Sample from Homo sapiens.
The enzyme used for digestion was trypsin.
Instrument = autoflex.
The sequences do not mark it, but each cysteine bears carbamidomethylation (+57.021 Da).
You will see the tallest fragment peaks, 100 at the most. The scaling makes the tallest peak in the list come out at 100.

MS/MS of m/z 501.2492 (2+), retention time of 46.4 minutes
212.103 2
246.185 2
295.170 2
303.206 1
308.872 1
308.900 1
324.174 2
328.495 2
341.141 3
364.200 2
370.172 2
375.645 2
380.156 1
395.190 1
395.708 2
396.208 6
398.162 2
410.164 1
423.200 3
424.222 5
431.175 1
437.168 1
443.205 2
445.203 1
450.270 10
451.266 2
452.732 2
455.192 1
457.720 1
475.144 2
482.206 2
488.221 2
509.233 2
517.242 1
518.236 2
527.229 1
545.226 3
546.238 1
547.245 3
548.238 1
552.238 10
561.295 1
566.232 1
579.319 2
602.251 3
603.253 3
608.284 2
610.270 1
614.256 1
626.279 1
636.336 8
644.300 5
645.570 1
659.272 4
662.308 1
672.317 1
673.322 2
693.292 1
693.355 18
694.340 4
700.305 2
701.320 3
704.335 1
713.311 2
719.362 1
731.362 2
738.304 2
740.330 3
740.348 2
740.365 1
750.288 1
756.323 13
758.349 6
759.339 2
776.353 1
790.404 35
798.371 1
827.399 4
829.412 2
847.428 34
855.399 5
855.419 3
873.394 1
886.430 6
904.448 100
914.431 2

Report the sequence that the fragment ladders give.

The precursor has m/z 501.2492 and charge 2+, which gives a neutral mass of 1000.484 Da.

y ladder from the C-terminus, baseline water + proton = 19.018:
y2 246.185: +227.167 = a gap, perhaps K + V
y3 303.206: +57.021 = G
y4 450.270: +147.064 = F
y5 579.319: +129.049 = E
y6 636.336: +57.017 = G
y7 693.355: +57.019 = G
y8 790.404: +97.049 = P
y9 847.428: +57.024 = G
y10 904.448: +57.020 = G
Delta (MH+ - last y): 97.04 = P

b series, read from the N-terminus, beginning at a proton (1.007):
b 212.103: +211.096 = a gap, perhaps N + P
b 423.200: +211.097 = a gap, perhaps N + P
b 552.238: +129.038 = E
b 756.323: +204.085 = a gap, perhaps F + G
b 855.399: +99.076 = V
Whole peptide (MH+, less water) minus the last b ion: 128.08 = K

The matched peptide is PGGPGGEFGVK, calculated mass 1000.498 Da.

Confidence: secure, 99%
Interpreted peaks:
904.45: y10
790.40: y8
847.43: y9
693.36: y7
756.32: b9
450.27: y4
552.24: b7
636.34: y6
886.43: y10-18
424.22: y9^2+
855.40: b10
827.40: a10
423.20: b6
579.32: y5
212.10: b3
829.41: y9-18
246.19: y2
395.71: y8^2+
452.73: y10^2+
303.21: y3
561.30: y5-18